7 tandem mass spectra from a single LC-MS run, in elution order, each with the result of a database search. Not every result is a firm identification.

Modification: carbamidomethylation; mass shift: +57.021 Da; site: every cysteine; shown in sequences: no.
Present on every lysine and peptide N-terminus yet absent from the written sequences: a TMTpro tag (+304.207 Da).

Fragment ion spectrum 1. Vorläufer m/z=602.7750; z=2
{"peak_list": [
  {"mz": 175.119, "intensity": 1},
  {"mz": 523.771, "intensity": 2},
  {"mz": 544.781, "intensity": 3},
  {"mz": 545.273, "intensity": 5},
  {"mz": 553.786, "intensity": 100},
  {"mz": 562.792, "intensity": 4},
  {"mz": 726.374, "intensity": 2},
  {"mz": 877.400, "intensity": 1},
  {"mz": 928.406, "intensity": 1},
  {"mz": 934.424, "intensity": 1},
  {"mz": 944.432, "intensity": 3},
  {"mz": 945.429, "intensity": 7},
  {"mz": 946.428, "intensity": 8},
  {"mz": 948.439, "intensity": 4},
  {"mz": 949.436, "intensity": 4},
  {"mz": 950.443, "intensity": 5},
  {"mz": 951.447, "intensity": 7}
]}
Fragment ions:
175.119	y1 +R
726.374	b5
553.786	prec-H3PO4++
Possible peptides: {"GGSGYHS[Phospho]R": 0.85}
Molecular formula: C41[13C]7H75N14[15N]2O18P
Precursor error: -0.3 ppm
Taxon: Homo sapiens
Order taken from the database: G1-Y5, H6-S7

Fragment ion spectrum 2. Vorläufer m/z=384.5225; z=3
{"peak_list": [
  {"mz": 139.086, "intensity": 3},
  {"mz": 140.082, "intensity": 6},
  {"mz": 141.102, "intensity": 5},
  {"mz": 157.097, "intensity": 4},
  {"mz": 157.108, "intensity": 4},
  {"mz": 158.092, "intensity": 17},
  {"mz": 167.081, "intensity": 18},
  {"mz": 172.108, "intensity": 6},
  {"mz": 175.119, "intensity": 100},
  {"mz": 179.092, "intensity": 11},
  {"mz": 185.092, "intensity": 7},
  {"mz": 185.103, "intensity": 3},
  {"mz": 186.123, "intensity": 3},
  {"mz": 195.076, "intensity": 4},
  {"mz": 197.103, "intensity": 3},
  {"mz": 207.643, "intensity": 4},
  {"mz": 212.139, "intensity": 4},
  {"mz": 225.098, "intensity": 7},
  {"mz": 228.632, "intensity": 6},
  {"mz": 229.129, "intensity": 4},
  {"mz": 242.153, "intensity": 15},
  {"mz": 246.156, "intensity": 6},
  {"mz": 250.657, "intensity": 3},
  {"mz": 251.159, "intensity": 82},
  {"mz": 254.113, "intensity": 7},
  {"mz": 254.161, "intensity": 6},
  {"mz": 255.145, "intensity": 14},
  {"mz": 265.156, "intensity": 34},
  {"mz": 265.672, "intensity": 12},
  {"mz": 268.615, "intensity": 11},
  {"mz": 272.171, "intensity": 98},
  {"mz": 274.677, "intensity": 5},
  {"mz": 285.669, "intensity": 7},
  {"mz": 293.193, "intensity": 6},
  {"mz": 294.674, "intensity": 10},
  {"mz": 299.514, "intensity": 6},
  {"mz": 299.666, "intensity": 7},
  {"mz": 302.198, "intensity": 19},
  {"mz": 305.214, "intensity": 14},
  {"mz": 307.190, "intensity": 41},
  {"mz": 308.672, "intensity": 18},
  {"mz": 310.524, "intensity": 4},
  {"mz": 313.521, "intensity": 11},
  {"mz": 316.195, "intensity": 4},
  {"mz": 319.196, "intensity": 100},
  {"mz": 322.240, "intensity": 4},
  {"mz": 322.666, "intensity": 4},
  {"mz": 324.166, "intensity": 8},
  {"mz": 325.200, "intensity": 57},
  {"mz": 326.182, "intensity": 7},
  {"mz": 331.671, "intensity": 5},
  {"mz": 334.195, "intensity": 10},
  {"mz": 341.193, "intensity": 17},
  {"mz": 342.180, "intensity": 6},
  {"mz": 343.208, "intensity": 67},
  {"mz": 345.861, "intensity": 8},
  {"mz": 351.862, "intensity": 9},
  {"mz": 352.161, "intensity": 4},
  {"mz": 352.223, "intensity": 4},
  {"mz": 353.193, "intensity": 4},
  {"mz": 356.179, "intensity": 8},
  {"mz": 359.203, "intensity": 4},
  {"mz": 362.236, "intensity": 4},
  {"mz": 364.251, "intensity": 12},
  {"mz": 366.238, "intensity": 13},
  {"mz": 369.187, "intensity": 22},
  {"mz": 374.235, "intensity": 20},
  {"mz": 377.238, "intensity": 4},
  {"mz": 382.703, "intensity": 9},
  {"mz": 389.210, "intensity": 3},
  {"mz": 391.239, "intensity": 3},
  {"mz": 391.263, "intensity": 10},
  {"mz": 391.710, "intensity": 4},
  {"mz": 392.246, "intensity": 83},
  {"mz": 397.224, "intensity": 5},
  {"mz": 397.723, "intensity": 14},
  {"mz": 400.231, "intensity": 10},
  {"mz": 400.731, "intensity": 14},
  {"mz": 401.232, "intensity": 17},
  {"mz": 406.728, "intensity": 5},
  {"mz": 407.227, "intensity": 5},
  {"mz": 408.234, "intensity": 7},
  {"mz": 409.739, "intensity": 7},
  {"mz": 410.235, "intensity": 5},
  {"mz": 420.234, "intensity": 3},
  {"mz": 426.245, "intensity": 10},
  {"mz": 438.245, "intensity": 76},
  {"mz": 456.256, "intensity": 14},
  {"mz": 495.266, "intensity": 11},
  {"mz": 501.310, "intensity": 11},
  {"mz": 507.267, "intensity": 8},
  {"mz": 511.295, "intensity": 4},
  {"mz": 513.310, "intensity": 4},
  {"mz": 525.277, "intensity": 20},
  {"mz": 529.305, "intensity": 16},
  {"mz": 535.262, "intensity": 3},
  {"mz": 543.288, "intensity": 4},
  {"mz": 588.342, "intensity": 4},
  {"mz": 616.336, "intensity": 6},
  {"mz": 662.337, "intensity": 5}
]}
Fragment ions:
175.119	y1 +R
272.171	y2 +P
268.615	y4++ +PS[Phospho]
392.246	b1 +S
529.305	b2 +H
265.156	b2++
616.336	b3 +S
308.672	b3++
157.108	y1-H2O
158.092	y1-NH3
254.161	y2-H2O
255.145	y2-NH3
341.193	y3-H3PO4
438.245	y4-H3PO4
525.277	y5-H3PO4
662.337	y6-H3PO4
331.671	y6-H3PO4++
511.295	b2-H2O
299.666	b3-H2O++
391.710	b5-H3PO4++
364.251	a1
501.310	a2
588.342	a3
351.862	prec-H3PO4+++
305.214	intact tag
Possible peptides: {"SHSPS[Phospho]PR": 0.55, "SHS[Phospho]PSPR": 0.45}
Taxon: Homo sapiens

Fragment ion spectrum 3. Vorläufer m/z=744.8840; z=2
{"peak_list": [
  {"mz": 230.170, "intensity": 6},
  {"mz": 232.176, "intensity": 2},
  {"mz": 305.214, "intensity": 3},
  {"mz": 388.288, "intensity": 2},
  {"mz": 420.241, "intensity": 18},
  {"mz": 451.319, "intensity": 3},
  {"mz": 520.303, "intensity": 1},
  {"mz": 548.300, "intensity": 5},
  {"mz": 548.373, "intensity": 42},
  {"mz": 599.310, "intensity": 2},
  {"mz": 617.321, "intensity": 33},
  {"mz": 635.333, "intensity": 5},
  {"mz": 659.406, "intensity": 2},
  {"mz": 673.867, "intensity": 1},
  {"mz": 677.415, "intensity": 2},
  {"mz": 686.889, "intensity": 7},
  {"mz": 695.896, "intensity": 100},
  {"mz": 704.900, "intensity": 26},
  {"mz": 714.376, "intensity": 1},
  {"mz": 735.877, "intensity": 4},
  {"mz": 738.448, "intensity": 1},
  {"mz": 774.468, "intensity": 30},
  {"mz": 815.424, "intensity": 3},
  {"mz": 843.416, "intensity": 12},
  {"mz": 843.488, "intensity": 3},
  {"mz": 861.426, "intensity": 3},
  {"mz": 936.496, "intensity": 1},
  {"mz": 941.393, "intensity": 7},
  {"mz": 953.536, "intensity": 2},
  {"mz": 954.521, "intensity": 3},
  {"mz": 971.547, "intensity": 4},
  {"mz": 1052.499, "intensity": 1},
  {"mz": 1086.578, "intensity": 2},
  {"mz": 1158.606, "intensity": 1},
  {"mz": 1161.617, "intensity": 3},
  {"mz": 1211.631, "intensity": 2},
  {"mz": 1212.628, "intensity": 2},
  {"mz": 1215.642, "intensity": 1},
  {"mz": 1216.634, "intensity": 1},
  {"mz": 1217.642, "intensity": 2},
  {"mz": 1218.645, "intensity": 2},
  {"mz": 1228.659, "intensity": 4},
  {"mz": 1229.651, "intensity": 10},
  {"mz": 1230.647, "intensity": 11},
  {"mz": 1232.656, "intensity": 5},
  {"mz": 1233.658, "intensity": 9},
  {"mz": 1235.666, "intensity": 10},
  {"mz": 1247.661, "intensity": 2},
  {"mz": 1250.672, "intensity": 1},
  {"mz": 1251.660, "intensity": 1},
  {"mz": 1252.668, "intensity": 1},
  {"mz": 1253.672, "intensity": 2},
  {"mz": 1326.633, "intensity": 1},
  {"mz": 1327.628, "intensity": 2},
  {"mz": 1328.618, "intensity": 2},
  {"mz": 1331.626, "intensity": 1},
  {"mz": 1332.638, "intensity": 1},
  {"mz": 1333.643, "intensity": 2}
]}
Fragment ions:
451.319	y1 +K
548.373	y2 +P
677.415	y3 +E
774.468	y4 +P
420.241	b1 +D
548.300	b2 +Q
941.393	b5 +S[Phospho]PE
659.406	y3-H2O
843.488	y5-H3PO4
971.547	y6-H3PO4
1052.499	y6-NH3
617.321	b3-H3PO4
714.376	b4-H3PO4
843.416	b5-H3PO4
520.303	a2
695.896	prec-H3PO4++
735.877	prec-H2O++
305.214	intact tag
Possible peptides: {"DQS[Phospho]PEPK": 0.99}
Molecular formula: C49[13C]14H104N11[15N]4O23P
Precursor error: +1.1 ppm
Taxon: Homo sapiens
Order taken from the database: none

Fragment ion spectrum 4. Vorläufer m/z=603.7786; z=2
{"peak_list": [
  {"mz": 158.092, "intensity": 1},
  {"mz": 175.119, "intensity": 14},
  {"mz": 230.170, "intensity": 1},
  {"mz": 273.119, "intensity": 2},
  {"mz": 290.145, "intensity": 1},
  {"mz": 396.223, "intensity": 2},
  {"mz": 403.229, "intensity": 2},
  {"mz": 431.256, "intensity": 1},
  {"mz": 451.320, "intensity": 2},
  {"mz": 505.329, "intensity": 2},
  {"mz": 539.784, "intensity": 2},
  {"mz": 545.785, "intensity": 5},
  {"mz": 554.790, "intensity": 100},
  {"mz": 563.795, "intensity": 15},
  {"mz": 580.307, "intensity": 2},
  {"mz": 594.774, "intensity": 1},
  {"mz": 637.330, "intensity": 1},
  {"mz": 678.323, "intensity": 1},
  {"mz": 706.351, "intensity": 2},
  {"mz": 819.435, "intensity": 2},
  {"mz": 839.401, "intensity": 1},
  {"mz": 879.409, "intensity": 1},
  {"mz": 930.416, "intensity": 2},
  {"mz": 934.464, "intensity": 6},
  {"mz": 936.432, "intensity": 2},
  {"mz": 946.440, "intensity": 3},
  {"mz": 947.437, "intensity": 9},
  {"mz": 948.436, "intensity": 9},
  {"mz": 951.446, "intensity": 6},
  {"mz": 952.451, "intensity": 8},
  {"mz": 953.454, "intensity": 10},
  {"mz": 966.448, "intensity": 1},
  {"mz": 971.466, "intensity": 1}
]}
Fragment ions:
175.119	y1 +R
290.145	y2 +D
403.229	y3 +L
580.307	b3 +GSM
637.330	b4 +G
158.092	y1-NH3
273.119	y2-NH3
431.256	b2-H2O
706.351	b5-H3PO4
819.435	b6-H3PO4
934.464	b7-H3PO4
554.790	prec-H3PO4++
594.774	prec-H2O++
Possible peptides: {"GSMGS[Phospho]LDR": 0.85, "GS[Phospho]MGSLDR": 0.15}
Molecular formula: C39[13C]7H81N12[15N]2O19PS
Precursor error: -0.8 ppm
Taxon: Homo sapiens
Order taken from the database: G1-M3

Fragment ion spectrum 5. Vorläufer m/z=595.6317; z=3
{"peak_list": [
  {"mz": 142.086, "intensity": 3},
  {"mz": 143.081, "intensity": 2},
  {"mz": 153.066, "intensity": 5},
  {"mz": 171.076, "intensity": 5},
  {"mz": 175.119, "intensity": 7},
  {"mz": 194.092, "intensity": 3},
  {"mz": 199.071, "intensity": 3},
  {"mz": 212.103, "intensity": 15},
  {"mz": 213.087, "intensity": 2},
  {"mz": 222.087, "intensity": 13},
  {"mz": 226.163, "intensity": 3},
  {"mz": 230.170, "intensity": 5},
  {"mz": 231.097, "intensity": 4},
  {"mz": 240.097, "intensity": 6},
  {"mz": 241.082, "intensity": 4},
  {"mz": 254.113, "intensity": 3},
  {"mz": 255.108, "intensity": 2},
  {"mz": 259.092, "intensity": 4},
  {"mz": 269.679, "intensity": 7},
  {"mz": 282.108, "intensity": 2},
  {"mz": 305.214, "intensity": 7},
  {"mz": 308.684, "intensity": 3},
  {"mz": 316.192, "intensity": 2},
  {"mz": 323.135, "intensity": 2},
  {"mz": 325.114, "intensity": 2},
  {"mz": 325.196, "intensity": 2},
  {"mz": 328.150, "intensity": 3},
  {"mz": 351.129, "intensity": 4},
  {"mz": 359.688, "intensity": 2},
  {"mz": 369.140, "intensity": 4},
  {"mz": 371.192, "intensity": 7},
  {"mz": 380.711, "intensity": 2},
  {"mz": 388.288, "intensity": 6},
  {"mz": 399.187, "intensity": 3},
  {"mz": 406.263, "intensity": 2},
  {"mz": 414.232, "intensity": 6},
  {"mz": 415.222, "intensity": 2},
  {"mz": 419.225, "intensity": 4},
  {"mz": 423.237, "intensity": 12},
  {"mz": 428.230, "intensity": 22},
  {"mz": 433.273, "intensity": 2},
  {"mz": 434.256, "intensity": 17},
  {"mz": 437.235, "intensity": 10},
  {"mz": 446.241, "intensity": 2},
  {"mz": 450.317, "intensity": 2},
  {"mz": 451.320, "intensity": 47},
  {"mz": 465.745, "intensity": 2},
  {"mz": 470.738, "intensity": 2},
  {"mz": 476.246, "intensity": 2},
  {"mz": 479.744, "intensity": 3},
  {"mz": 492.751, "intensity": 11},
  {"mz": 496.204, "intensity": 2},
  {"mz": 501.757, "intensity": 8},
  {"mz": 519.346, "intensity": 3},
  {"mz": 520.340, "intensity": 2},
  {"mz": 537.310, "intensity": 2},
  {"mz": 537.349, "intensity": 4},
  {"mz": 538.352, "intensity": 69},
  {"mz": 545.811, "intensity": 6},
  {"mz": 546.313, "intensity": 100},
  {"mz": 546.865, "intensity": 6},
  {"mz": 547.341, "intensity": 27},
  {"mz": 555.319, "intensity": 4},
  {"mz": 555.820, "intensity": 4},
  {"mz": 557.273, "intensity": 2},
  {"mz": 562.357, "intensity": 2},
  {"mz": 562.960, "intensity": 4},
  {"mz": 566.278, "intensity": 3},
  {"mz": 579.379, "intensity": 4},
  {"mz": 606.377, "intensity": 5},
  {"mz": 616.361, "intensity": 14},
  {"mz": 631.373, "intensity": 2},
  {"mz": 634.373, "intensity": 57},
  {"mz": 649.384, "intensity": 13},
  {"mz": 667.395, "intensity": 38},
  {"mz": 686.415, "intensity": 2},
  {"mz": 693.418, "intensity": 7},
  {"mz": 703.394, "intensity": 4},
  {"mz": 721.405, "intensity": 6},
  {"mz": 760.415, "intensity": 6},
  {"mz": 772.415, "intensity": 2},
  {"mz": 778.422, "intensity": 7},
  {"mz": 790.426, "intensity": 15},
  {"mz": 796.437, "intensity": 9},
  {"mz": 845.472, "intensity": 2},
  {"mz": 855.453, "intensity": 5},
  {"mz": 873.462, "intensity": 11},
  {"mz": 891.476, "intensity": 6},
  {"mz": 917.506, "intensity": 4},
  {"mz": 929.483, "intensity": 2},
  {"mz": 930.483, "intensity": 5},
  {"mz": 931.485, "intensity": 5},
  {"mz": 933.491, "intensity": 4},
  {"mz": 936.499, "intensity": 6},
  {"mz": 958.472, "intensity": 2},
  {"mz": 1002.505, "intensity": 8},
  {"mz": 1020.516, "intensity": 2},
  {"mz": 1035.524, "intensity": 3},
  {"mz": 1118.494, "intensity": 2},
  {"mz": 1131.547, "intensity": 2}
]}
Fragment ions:
451.320	y1 +K
226.163	y1++
538.352	y2 +S
269.679	y2++
667.395	y3 +E
796.437	y4 +E
434.256	b1 +E
547.341	b2 +L
634.373	b3 +S
721.405	b4 +S
1118.494	b7 +S[Phospho]TE
520.340	y2-H2O
649.384	y3-H2O
325.196	y3-H2O++
778.422	y4-H2O
616.361	b3-H2O
703.394	b4-H2O
790.426	b5-H3PO4
891.476	b6-H3PO4
1020.516	b7-H3PO4
406.263	a1
519.346	a2
606.377	a3
213.087	int. TE-H2O
231.097	int. TE
241.082	int. EE-H2O
259.092	int. EE
305.214	intact tag
Possible peptides: {"ELSSS[Phospho]TEESK": 0.85, "ELSSST[Phospho]EESK": 0.10}
Molecular formula: C59[13C]14H124N13[15N]4O31P
Precursor error: -0.3 ppm
Taxon: Homo sapiens
Order taken from the database: S5-T6

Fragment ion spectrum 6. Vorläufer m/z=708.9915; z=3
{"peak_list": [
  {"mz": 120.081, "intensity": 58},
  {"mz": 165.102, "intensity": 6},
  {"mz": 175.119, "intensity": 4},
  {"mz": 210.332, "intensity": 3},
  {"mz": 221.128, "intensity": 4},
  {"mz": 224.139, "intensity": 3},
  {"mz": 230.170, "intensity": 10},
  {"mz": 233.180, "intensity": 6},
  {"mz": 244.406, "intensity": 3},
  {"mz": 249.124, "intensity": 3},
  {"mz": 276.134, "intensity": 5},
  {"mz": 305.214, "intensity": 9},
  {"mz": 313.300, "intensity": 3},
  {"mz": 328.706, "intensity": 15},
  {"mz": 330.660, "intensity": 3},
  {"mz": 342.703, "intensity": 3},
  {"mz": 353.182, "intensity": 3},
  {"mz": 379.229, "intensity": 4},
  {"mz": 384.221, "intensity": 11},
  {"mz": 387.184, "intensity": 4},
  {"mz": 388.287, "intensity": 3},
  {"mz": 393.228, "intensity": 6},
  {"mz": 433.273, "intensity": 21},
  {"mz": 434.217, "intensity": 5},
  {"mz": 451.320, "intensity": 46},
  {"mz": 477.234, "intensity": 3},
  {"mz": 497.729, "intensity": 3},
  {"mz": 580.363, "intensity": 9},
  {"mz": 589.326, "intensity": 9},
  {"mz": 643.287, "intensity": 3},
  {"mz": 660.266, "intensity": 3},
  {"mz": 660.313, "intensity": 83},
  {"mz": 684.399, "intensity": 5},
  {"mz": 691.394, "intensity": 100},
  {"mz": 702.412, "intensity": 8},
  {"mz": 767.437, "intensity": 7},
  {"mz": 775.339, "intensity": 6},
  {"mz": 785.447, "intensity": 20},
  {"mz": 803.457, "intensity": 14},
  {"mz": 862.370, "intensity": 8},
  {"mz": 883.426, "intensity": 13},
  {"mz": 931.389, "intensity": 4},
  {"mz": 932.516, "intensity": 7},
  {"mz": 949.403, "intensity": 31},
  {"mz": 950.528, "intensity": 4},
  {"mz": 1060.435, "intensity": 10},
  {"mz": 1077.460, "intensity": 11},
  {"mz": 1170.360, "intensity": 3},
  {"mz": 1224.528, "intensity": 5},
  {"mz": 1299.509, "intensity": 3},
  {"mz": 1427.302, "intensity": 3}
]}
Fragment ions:
175.119	y1 +R
434.217	y3 +QM
660.313	y5 +PE
330.660	y5++
775.339	y6 +D
862.370	y7 +S
949.403	y8 +S
1077.460	y9 +Q
1224.528	y10 +F
433.273	b1 +Q
643.287	y5-NH3
931.389	y8-H2O
1060.435	y9-NH3
589.326	b3-H3PO4
702.412	b4-H3PO4
803.457	b5-H3PO4
883.426	b5-H2O
950.528	b6-H3PO4
221.128	int. TF-CO
249.124	int. TF
276.134	int. FQ
120.081	imm(F)
305.214	intact tag
Possible peptides: {"QSS[Phospho]LTFQSSDPEQMR": 0.55, "QS[Phospho]SLTFQSSDPEQMR": 0.40}
Taxon: Homo sapiens

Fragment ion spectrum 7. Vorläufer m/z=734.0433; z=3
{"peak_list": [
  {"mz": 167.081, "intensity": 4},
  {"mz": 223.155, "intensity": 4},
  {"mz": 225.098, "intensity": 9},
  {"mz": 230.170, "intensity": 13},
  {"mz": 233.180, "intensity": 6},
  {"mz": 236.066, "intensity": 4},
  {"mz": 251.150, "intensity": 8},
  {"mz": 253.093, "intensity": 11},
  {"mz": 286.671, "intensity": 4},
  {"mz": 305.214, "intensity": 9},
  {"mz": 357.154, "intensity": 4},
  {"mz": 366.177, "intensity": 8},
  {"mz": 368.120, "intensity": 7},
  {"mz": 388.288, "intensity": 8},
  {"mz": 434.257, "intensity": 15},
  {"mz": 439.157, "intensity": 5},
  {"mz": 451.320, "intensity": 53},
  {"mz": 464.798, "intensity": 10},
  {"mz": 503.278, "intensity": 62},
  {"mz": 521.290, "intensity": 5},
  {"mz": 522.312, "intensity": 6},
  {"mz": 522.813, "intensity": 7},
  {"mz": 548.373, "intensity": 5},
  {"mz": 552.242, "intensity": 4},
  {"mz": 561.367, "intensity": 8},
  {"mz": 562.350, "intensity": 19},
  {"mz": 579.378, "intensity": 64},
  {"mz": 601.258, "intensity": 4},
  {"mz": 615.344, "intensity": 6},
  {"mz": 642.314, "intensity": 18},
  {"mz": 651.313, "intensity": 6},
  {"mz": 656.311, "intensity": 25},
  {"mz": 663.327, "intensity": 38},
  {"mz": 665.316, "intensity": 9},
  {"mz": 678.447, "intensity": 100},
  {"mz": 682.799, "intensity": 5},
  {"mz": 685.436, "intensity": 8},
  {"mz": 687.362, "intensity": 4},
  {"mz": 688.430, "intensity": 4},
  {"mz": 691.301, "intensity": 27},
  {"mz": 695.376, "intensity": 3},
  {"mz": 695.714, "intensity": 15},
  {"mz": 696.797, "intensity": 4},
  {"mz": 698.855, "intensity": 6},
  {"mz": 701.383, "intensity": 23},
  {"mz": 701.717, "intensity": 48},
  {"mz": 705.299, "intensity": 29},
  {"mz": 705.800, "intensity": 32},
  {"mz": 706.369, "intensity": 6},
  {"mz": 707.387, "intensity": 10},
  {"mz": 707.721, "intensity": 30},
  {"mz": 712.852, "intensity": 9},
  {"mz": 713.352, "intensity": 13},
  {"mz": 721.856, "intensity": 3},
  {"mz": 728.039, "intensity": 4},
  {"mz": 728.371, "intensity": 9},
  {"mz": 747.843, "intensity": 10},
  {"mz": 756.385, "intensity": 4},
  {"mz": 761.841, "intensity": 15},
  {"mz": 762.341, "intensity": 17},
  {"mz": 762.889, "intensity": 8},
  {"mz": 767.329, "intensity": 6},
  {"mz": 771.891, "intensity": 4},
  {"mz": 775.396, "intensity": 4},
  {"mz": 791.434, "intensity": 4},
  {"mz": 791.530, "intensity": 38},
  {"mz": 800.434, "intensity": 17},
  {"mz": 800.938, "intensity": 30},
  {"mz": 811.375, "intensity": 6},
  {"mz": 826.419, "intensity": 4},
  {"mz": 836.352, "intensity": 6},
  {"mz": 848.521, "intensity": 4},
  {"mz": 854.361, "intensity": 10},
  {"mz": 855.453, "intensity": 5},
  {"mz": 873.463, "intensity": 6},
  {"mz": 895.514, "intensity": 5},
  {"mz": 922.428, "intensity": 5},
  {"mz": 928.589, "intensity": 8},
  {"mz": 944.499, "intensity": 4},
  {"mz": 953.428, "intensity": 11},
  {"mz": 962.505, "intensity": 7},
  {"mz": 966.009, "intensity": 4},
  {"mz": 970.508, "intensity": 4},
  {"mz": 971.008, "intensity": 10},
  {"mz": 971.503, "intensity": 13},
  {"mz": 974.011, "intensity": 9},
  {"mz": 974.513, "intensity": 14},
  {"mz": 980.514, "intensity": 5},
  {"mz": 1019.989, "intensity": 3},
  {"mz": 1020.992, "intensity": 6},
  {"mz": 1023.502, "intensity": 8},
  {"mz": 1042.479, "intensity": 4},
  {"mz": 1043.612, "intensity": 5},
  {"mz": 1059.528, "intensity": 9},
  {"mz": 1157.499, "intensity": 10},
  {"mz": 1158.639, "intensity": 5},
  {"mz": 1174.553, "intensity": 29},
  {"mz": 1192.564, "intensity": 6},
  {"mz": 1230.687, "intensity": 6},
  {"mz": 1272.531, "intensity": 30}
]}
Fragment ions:
451.320	y1 +K
579.378	y2 +Q
678.447	y3 +V
791.530	y4 +L
928.589	y5 +H
464.798	y5++
1043.612	y6 +D
522.312	y6++
1158.639	y7 +D
615.344	y8++ +A
800.434	y12++
434.257	b1 +E
601.258	b2 +S[Phospho]
1042.479	b7
1157.499	b8 +D
1272.531	b9 +D
705.299	b10++ +H
761.841	b11++ +L
811.375	b12++ +V
561.367	y2-H2O
562.350	y2-NH3
791.434	y12-H2O++
503.278	b2-H3PO4
687.362	b4-H3PO4
767.329	b4-H2O
854.361	b5-H2O
873.463	b6-H3PO4
953.428	b6-H2O
944.499	b7-H3PO4
1059.528	b8-H3PO4
1174.553	b9-H3PO4
656.311	b10-H3PO4++
712.852	b11-H3PO4++
826.419	b13-H3PO4++
701.383	prec-H3PO4+++
728.039	prec-H2O+++
728.371	prec-NH3+++
223.155	int. HL-CO
225.098	int. DH-CO
251.150	int. HL
253.093	int. DH
366.177	int. DHL
368.120	int. DDH
439.157	int. ADDH
305.214	intact tag
522.813	y6++ isotope
701.717	prec-H3PO4+++ isotope
705.800	b10++ isotope
713.352	b11-H3PO4++ isotope
762.341	b11++ isotope
800.938	y12++ isotope
Possible peptides: {"ES[Phospho]PSSVADDHLVQK": 0.95}
Molecular formula: C79[13C]14H153N20[15N]4O34P
Precursor error: +0.5 ppm
Taxon: Homo sapiens
Order taken from the database: P3-V6

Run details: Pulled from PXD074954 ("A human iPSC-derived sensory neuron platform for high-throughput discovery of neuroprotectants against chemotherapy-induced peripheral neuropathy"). The sample was sourced from Homo sapiens. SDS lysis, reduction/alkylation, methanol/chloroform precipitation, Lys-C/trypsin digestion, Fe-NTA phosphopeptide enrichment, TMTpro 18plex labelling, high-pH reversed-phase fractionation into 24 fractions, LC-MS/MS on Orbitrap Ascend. Sample conditions: run type: fraction series; extract: Fe-NTA phosphopeptide enrichment; fraction: 9. Protein digestion was performed with trypsin. Recorded with HCD fragmentation (instrument: Orbitrap Ascend).